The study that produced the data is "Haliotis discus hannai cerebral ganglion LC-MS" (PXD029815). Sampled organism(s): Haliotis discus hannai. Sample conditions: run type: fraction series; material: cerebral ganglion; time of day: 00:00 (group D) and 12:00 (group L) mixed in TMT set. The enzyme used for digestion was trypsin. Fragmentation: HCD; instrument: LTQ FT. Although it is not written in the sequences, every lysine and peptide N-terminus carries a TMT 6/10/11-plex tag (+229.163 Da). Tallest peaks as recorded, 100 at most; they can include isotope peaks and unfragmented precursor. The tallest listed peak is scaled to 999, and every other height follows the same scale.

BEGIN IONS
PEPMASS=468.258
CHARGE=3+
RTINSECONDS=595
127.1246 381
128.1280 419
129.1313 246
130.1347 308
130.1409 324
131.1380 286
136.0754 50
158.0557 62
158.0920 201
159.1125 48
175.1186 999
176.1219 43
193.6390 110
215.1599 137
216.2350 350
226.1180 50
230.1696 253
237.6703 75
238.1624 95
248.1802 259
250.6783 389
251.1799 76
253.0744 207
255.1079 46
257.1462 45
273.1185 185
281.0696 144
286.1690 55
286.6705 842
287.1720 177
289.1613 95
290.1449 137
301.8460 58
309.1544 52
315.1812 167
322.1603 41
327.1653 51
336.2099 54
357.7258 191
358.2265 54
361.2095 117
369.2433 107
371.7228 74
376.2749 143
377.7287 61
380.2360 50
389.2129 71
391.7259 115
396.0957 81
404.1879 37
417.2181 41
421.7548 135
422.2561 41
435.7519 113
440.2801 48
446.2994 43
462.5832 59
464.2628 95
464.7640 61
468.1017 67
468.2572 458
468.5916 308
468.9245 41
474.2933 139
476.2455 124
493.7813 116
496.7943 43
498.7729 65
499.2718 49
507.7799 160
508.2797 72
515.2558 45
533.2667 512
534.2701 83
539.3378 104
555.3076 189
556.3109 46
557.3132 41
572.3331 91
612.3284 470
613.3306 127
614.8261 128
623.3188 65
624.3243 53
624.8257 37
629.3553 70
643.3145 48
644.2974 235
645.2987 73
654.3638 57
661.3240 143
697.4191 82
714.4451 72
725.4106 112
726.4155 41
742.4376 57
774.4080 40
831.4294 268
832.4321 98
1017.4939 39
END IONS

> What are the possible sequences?
RADGLQGSVDR
Conf.: confident, 99%

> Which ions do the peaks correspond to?
127.1246: tag reporter | 128.1280: tag reporter | 129.1313: tag reporter | 130.1347: tag reporter | 130.1409: tag reporter | 131.1380: tag reporter | 158.0920: y1-NH3 | 175.1186: y1 | 176.1219: y1 isotope | 193.6390: b1 2+ | 230.1696: cleaved tag | 273.1185: y2-NH3 | 286.6705: b3 2+ | 287.1720: b3 2+ isotope | 290.1449: y2 | 315.1812: b4 2+ | 322.1603: y6-H2O 2+ | 371.7228: b5 2+ | 389.2129: y3 | 435.7519: b6 2+ | 440.2801: b2-NH3 | 462.5832: p-NH3 3+ | 464.2628: b7 2+ | 464.7640: b7 2+ isotope | 468.2572: p 3+ | 468.5916: p 3+ isotope | 468.9245: p 3+ 2nd isotope | 476.2455: y4 | 498.7729: b8-H2O 2+ | 499.2718: b8-H2O 2+ isotope | 507.7799: b8 2+ | 508.2797: b8 2+ isotope | 515.2558: y5-H2O | 533.2667: y5 | 534.2701: y5 isotope | 555.3076: b3-NH3 | 556.3109: b3-NH3 isotope | 572.3331: b3 | 612.3284: b4-NH3 | 613.3306: b4-NH3 isotope | 614.8261: b10 2+ | 629.3553: b4 | 643.3145: y6-H2O | 644.2974: y6-NH3 | 645.2987: y6-NH3 isotope | 661.3240: y6 | 714.4451: a5 | 725.4106: b5-NH3 | 726.4155: b5-NH3 isotope | 742.4376: b5 | 774.4080: y7 | 831.4294: y8 | 832.4321: y8 isotope | 1017.4939: y10

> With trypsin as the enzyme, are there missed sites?
1 in total, after R1.